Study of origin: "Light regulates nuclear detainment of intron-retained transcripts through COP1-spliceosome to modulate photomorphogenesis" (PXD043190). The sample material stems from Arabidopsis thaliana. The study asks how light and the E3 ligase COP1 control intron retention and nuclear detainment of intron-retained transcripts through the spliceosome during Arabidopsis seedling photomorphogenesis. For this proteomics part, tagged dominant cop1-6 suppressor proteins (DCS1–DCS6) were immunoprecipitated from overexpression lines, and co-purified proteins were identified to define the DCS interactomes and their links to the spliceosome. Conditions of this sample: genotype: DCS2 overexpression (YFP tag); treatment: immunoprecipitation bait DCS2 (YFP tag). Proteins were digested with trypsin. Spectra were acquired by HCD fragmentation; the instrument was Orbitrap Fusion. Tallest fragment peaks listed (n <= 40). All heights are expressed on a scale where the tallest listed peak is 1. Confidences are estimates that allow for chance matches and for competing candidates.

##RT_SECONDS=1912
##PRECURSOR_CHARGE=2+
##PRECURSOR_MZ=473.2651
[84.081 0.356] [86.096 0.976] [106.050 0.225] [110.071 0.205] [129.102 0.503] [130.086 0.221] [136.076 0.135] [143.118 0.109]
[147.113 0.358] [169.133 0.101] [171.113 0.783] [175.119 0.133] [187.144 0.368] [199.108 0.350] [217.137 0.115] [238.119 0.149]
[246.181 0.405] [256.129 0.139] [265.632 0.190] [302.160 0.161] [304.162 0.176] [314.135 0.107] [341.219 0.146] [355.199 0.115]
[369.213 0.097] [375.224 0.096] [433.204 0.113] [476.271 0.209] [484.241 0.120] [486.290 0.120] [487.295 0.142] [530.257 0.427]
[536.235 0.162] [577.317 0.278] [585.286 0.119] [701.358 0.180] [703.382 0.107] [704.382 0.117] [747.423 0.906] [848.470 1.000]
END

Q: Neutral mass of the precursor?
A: Taking the proton mass 1.00728 off the m/z and then multiplying by 2 gives 944.516 Da.

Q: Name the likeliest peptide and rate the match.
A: PTGLTTEVK
Estimated confidence: very high

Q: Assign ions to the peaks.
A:
848.470: y8
86.096: imm. L/I
747.423: y7
171.113: a2
129.102: y1-18
246.181: y2
147.113: y1
84.081: imm. K-17
199.108: b2
577.317: y5
130.086: y1-17
476.271: y4
238.119: b3-18
341.219: a4
256.129: b3
369.213: b4
375.224: y3